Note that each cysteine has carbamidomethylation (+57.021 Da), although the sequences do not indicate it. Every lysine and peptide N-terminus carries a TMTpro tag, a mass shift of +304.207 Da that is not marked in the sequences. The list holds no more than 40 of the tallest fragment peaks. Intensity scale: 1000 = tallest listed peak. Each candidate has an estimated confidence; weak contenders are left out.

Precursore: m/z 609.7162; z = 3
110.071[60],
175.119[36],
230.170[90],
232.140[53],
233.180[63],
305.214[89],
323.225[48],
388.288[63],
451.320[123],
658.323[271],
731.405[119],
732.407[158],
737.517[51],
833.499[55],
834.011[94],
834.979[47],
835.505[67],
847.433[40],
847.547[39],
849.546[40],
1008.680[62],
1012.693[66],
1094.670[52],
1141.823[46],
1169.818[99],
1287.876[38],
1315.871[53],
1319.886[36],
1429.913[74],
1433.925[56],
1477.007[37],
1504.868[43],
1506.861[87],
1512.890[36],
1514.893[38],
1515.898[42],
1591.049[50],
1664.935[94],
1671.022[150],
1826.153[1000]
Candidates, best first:
1. KKPPLNSM | 65%
Annotation:
* 658.32 = y6
* 1169.82 = b2
* 305.21 = tag ion
* 737.52 = b1
* 1591.05 = b6
* 1141.82 = a2
* 1477.01 = b5

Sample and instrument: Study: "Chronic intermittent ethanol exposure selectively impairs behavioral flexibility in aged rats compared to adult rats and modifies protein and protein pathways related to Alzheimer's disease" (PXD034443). The sample under study is from Rattus norvegicus. Conditions of this sample: material: hippocampus; time: aged (70 weeks old at start); tmt mix: ethanol gavage and water gavage rats; fraction: 22. Protease: trypsin. The mass spectrometer was Q Exactive HF.